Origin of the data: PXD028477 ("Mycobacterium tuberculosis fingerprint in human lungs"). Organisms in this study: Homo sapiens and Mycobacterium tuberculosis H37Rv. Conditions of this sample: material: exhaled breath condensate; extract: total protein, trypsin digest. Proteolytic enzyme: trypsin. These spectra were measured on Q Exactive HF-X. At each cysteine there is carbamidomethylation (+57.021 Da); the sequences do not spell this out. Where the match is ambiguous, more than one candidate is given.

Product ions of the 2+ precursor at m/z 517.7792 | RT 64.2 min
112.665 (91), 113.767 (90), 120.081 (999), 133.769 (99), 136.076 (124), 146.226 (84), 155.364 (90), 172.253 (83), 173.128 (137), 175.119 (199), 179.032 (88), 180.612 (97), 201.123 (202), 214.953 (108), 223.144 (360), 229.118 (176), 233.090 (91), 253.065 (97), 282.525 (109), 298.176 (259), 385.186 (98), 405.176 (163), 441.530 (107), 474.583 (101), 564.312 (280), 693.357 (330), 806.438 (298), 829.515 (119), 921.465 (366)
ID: LDLEEFLR
Confidence in the match: very high, 99%
Elemental formula: C47H75N11O15; Error: -0.5 ppm; Matched intensity: 52%; Bond coverage: 5 of 7; Measured neutral mass: 1033.544 Da; Stretches of unproven order: E5-L7
Fragment ions: {"immonium F": 120.081, "y1": 175.119, "a2": 201.123, "b2": 229.118, "y4": 564.312, "y5": 693.357, "y6": 806.438, "y7": 921.465}